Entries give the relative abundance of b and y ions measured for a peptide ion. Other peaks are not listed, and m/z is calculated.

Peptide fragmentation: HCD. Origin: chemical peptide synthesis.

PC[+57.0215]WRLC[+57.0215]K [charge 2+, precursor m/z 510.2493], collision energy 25
147.113 18 y1
258.091 50 b2
307.143 16 y2
420.228 4 y3
437.197 28 b6++
461.723 53 y6++
576.329 8 y4
600.271 10 b4
713.355 16 b5
762.408 100 y5
873.386 25 b6
922.439 100 y6

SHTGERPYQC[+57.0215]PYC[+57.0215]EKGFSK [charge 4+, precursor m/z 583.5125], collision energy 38
147.113 15 y1
225.098 100 b2
234.145 15 y2
326.146 12 b3
334.659 3 b6++
381.213 5 y3
428.205 4 y7++
438.235 25 y4
464.717 8 b8++
509.737 2 y8++
512.210 2 b5
528.747 25 b9++
558.263 8 y9++
566.330 19 y5
608.762 25 b10++
638.278 3 y10++
657.288 3 b11++
668.311 4 b6
669.301 3 y16+++
695.372 12 y6
702.984 4 y17+++
738.820 2 b12++
818.835 2 b13++
855.403 32 y7
928.427 4 b8
947.404 2 b15++
1018.466 11 y8
1056.486 5 b9
1115.519 18 y9
1216.516 4 b10
1275.550 2 y10

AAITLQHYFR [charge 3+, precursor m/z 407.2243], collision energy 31
143.081 25 b2
175.119 24 y1
256.166 1 b3
311.658 20 y4++
322.187 19 y2
375.688 8 y5++
432.230 20 y6++
482.754 51 y7++
485.251 47 y3
539.296 10 y8++
574.814 2 y9++
622.310 100 y4
750.368 80 y5
863.452 40 y6
964.500 35 y7

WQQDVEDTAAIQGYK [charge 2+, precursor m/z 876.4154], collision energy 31
147.113 59 y1
315.145 100 b2
367.198 59 y3
443.204 15 b3
495.256 94 y4
558.231 21 b4
608.340 73 y5
679.377 48 y6
750.414 52 y7
851.462 62 y8
966.489 93 y9
1095.532 96 y10
1194.600 44 y11
1309.627 78 y12
1437.686 69 y13